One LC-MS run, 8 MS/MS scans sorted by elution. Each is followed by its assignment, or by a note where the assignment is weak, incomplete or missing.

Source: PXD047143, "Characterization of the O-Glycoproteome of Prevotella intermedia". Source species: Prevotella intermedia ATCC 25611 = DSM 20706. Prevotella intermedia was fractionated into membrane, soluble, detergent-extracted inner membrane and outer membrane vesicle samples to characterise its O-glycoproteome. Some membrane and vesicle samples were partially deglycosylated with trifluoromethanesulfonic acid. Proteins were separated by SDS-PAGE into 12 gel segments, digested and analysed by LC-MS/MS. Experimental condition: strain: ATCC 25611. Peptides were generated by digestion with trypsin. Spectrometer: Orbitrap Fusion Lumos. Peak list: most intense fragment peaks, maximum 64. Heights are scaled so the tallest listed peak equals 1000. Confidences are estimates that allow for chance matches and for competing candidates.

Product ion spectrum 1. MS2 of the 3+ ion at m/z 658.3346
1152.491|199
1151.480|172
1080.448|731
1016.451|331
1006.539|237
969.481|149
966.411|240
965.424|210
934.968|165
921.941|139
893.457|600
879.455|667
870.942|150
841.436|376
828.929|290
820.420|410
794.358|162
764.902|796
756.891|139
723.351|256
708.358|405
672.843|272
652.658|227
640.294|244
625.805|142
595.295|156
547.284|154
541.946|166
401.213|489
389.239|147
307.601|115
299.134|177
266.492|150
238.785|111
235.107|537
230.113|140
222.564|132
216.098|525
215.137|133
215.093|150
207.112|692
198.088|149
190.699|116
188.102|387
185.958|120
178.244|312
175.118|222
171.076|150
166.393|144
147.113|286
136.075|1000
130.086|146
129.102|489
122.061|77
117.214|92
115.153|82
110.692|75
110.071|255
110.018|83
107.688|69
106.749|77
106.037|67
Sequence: NTTQLASNHIAVQH[Carbamidomethyl]PER
Probability correct: 90%
Other candidates: none close
Formula: C82H133N29O28
Theoretical neutral mass: 1971.9875 Da
Matched intensity: 42%
Peak identities: y_13(2+) 764.902; y_15(2+) 879.455; y_7 893.457; b_2 216.098; y_3 401.213; y_14-17(2+) 820.420; y_12(2+) 708.358; a_2 188.102; y_14(2+) 828.929; y_11(2+) 672.843; y_5 723.351; immonium H 110.071; y_8 1006.539; precursor-17(3+) 652.658; y_1 175.118; b_3-18 299.134; y_4 595.295; y_15-17(2+) 870.942; b_2-18 198.088; int(TQ) 230.113

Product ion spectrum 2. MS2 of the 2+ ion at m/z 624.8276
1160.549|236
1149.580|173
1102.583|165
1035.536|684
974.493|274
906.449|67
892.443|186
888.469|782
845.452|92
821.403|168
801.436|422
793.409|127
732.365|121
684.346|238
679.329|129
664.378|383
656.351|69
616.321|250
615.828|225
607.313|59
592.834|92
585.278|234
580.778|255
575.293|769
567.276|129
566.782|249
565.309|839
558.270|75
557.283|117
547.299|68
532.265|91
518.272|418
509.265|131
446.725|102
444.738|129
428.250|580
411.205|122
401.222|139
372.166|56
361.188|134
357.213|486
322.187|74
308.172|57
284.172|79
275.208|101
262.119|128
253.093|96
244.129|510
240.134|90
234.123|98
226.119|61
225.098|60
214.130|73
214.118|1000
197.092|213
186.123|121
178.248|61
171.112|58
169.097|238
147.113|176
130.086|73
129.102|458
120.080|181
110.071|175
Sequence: VNFSHVHAID[Dehydrated]K
Probability correct: 90%
Other candidates: none close
Formula: C57H85N17O15
Theoretical neutral mass: 1247.6411 Da
Matched intensity: 82%
Peak identities: b_2 214.118; y_5 565.309; y_8 888.469; y_10(2+) 575.293; y_9 1035.536; y_4 428.250; y_2 244.129; y_3 357.213; y_1-18 129.102; y_7 801.436; y_9(2+) 518.272; y_6 664.378; precursor-17(2+) 616.321; y_10-17(2+) 566.782; b_6 684.346; b_5 585.278; precursor-18(2+) 615.828; b_2-17 197.092; b_8 892.443; immonium F 120.080; y_1 147.113; immonium H 110.071; y_10 1149.580; b_7 821.403; y_7(2+) 401.222; b_3 361.188; y_9-18(2+) 509.265; y_8(2+) 444.738; int(NF) 262.119; a_7 793.409; b_7(2+) 411.205; a_2 186.123; a_5 557.283; b_8(2+) 446.725; int(NF-28) 234.123; int(HAI) 322.187; y_1-17 130.086; a_6 656.351; y_5-18 547.299; y_2-18 226.119; int(SH) 225.098; int(VHA) 308.172; int(FSH) 372.166

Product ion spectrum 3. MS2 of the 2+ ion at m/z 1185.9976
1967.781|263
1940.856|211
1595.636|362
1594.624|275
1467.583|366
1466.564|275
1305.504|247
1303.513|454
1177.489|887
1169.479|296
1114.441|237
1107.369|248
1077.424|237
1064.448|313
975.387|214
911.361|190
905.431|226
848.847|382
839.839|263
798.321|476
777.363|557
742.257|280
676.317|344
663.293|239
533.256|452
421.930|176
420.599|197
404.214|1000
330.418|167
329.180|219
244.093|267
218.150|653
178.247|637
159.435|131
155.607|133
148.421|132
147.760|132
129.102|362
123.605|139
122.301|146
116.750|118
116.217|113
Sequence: NESC[Carbamidomethyl]GGHFREEYQTE[Methyl]EGEAK
Probability correct: 40%
Other candidates: none close
Peak identities: y_4 404.214; precursor-17(2+) 1177.489; y_2 218.150; y_7 777.363; b_11 1303.513; y_5 533.256; b_13 M+1 1595.636; y_1-18 129.102; y_6 676.317; y_18(2+) 1064.448; b_7 742.257; b_12 1466.564; b_13 1594.624; b_2 244.093; b_14-17(2+) 839.839; b_16 1967.781; b_18(2+) 1077.424; y_3-18 329.180; b_16-18(2+) 975.387; b_15-17(2+) 911.361

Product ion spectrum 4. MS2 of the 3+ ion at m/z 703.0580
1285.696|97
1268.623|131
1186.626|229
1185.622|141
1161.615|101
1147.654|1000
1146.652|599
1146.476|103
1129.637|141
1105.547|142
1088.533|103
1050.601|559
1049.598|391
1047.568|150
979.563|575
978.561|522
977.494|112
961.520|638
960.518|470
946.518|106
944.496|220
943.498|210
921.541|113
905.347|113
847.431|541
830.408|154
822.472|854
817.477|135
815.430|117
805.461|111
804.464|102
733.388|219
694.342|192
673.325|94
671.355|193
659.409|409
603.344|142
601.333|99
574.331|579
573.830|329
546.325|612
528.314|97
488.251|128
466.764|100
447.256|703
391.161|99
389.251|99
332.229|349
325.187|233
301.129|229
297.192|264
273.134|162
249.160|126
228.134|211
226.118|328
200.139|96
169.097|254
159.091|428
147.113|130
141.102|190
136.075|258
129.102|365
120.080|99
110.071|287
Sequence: LNTKFENLPAGVYIVN[Deamidated]GKK picked at isotope +1
Probability correct: 85%
Other candidates: none close
Formula: C97H156N24O28
Theoretical neutral mass: 2105.1521 Da
Matched intensity: 73%
Peak identities: y_11 M+1 1147.654; y_7 822.472; y_4 447.256; b_8 M+1 961.520; y_5 546.325; y_11 1146.652; y_11(2+) M+1 574.331; y_9 M+1 979.563; y_10 M+1 1050.601; b_7 847.431; y_9 978.561; b_8 960.518; y_6 659.409; y_10 1049.598; y_1-18 129.102; y_3 332.229; y_11(2+) 573.830; int(PAG) 226.118; immonium Y 136.075; int(PA) 169.097; int(NLP) 325.187; b_11 M+1 1186.626; b_6 733.388; b_2 228.134; int(PA-28) 141.102; b_7-17 830.408; b_11 1185.622; y_1 147.113; int(PAGVY) 488.251; y_8 921.541; int(PAGVYI) 601.333; int(FEN) 391.161; immonium F 120.080; a_2 200.139

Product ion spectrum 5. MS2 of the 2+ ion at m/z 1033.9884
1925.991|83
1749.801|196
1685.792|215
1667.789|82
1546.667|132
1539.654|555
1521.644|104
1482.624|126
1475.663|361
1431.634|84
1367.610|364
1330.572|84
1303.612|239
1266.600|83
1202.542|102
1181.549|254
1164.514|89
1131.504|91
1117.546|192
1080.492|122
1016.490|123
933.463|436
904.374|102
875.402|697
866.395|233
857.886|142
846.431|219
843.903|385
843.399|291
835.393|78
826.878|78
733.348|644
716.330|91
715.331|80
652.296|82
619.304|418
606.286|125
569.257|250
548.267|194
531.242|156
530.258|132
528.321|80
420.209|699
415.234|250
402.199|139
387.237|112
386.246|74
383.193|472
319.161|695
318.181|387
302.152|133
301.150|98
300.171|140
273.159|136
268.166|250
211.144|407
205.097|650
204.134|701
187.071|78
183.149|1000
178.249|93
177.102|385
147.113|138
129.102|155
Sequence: GFLPIGDGETM[Oxidation]SLNAQTN[Deamidated]GK
Probability correct: 99%
Other candidates: none close
Formula: C87H139N23O33S
Theoretical neutral mass: 2065.9626 Da
Matched intensity: 88%
Peak identities: int(LP-28) 183.149; y_2 204.134; y_4 420.209; y_17(2+) 875.402; y_3 319.161; b_2 205.097; y_7 733.348; y_15 1539.654; int(PIGD) 383.193; y_9 933.463; y_6 619.304; int(LP) 211.144; b_3 318.181; a_2 177.102; y_17-64(2+) M+1 843.903; y_13 1367.610; y_15-64 1475.663; y_17-64(2+) 843.399; y_11 1181.549; int(PIGDGE) 569.257; int(PIG) 268.166; b_4 415.234; y_13-64 1303.612; y_17-18(2+) 866.395; y_8 846.431; y_17-64 1685.792; y_17 1749.801; y_5 548.267; y_11-64 1117.546; y_5-17 531.242; y_1-18 129.102; b_3-18 300.171; y_4-18 402.199; y_1 147.113; y_5-18 530.258; y_14 1482.624; y_10 1080.492; a_4 387.237; y_15-18 1521.644; y_3-18 301.150; y_11-17 1164.514; b_14-17 1431.634; y_7-18 715.331; b_5 528.321; y_16(2+) 826.878; int(GE) 187.071

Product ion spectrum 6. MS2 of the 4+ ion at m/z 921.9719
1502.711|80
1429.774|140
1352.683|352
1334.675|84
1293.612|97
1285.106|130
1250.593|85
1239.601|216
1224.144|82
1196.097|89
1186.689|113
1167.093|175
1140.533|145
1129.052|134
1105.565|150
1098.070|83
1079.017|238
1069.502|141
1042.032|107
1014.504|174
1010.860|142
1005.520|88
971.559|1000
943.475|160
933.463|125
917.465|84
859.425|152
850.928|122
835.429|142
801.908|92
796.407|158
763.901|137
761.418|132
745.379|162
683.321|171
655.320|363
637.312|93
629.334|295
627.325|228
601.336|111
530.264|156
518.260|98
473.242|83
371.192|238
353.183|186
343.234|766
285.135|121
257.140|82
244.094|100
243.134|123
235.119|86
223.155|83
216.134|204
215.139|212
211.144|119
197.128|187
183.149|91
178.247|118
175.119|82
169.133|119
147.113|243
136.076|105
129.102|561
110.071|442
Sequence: EIQFHPTTDAVLHIDFYEVNESKPIVM[Dioxidation]GVPVK
Probability correct: 85%
Other candidates: none close
Formula: C168H258N40O51S
Theoretical neutral mass: 3683.8545 Da
Matched intensity: 81%
Peak identities: y_9 971.559; y_3 343.234; y_1-18 129.102; immonium H 110.071; b_5 655.320; b_12 1352.683; int(PIVM[Dioxidation]GV) 629.334; y_1 147.113; b_3 371.192; b_18(2+) 1079.017; a_5 627.325; b_11 1239.601; a_2 215.139; int(SK) 216.134; int(VP) 197.128; b_3-18 353.183; y_20(2+) 1167.093; b_17(2+) 1014.504; b_13(2+) 745.379; int(PIVM[Dioxidation]G) 530.264; b_15(2+) 859.425; y_29(3+) 1105.565; b_10 1140.533; y_27(3+) 1010.860; b_9 1069.502; y_13 1429.774; y_7 761.418; b_22-17(2+) 1285.106; b_2 243.134; int(FH) 285.135; int(PI) 211.144; int(VP-28) 169.133; y_11 1186.689; y_18(2+) 1042.032; immonium Y 136.076; int(NE) 244.094; b_4 518.260; b_22(2+) 1293.612; b_5-18 637.312; int(PI-28) 183.149; int(HP) 235.119; b_12-18 1334.675; precursor-18(4+) 917.465; int(PIVM[Dioxidation]) 473.242; int(FH-28) 257.140

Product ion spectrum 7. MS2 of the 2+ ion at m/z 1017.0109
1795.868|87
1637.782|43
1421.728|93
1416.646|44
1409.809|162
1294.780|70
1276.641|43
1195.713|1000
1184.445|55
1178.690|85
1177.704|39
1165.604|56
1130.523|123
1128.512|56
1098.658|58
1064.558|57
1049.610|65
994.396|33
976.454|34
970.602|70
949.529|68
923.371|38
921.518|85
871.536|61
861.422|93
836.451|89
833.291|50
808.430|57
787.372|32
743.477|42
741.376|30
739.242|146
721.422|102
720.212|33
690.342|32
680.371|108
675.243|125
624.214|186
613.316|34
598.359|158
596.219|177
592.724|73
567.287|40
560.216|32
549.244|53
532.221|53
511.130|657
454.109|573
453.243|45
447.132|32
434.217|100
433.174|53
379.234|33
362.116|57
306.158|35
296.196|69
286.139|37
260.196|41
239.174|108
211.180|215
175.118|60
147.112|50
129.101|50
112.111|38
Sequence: C[Pyro-carbamidomethyl]YM[Oxidation]GIDVPGAVQNIQLKK
Probability correct: 75%
Other candidates: none close
Peak identities: y_11 1195.713; b_4 511.130; b_3 454.109; b_5 624.214; a_5 596.219; y_13 1409.809; y_11(2+) 598.359; b_6 739.242; b_6-64 675.243; y_11-17 1178.690; y_8 970.602; y_12 1294.780; y_7 871.536; y_10 1098.658; int(M[Oxidation]GID) 433.174; y_1-18 129.101; y_1 147.112; int(PGAVQ) 453.243; y_6 743.477; int(PGAVQN) 567.287; int(GID) 286.139; b_4-64 447.132; b_5-64 560.216

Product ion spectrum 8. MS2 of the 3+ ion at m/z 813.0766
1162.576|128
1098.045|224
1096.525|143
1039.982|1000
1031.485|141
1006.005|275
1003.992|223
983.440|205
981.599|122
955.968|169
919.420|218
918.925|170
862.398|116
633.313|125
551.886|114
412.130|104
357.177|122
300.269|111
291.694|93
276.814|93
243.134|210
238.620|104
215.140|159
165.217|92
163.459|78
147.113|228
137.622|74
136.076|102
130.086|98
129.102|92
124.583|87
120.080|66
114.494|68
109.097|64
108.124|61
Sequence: IENAVLSALENTPPELYADIVK, carrying a calcium ion in place of two protons (+37.947 Da) at an undetermined site
Probability correct: 40%
Other candidates: none close
Peak identities: y_1 147.113; y_20(2+) 1098.045; b_2 243.134; y_17(2+) 955.968; a_2 215.140; y_21(2+) 1162.576; b_3 357.177; immonium Y 136.076; y_1-17 130.086; y_1-18 129.102